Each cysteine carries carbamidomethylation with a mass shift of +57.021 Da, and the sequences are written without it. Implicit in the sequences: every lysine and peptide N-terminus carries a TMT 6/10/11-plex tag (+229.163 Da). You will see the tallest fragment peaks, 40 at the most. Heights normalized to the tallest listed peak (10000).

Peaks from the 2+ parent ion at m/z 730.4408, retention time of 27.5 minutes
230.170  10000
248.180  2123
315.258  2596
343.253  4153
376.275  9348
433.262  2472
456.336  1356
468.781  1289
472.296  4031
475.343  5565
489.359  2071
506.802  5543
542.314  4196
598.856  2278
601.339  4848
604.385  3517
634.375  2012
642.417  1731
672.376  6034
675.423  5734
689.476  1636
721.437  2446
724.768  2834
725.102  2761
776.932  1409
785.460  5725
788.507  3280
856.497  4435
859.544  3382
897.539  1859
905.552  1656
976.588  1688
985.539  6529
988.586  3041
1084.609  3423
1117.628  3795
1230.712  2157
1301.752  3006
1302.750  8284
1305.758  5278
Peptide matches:
* LEEALAEVK - 99%
Molecular formula: C60[13C]8H116N12[15N]2O20; Cleavages seen: 8 of 8; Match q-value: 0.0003; Protein match: 3-dehydrosphinganine reductase (CTHT_0022810, G0S4H2); Residues: 51-59; Protein's organism: Chaetomium thermophilum; Neutral mass: 1458.867 Da
Assigned peaks:
230.170  10000 intact tag
248.180  2123 n/a
315.258  2596 a1
343.253  4153 b1
376.275  9348 y1
433.262  2472 n/a
456.336  1356 n/a
468.781  1289 n/a
472.296  4031 b2
475.343  5565 y2
489.359  2071 n/a
506.802  5543 n/a
542.314  4196 n/a
598.856  2278 n/a
601.339  4848 b3
604.385  3517 y3
634.375  2012 n/a
642.417  1731 n/a
672.376  6034 b4
675.423  5734 y4
689.476  1636 n/a
721.437  2446 prec-H2O++
724.768  2834 n/a
725.102  2761 n/a
776.932  1409 n/a
785.460  5725 b5
788.507  3280 y5
856.497  4435 b6
859.544  3382 y6
897.539  1859 n/a
905.552  1656 n/a
976.588  1688 n/a
985.539  6529 b7
988.586  3041 y7
1084.609  3423 b8
1117.628  3795 y8
1230.712  2157 n/a
1301.752  3006 n/a
1302.750  8284 n/a
1305.758  5278 n/a

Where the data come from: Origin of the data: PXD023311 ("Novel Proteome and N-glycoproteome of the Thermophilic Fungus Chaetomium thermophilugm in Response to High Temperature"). Species of origin: Thermochaetoides thermophila. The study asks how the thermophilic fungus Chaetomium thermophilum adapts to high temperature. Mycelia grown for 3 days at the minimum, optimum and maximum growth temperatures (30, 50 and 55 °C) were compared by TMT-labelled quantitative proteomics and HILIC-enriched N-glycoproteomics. Conditions of this sample: strain: CGMCC 3.17990; material: mycelium; medium: CCM medium; time: 3 days growth; temperature: 30, 50 and 55 °C mixed in one TMT set; fraction: 13. Proteins were proteolysed with trypsin. MS instrument: Q Exactive Plus | fragmentation: HCD.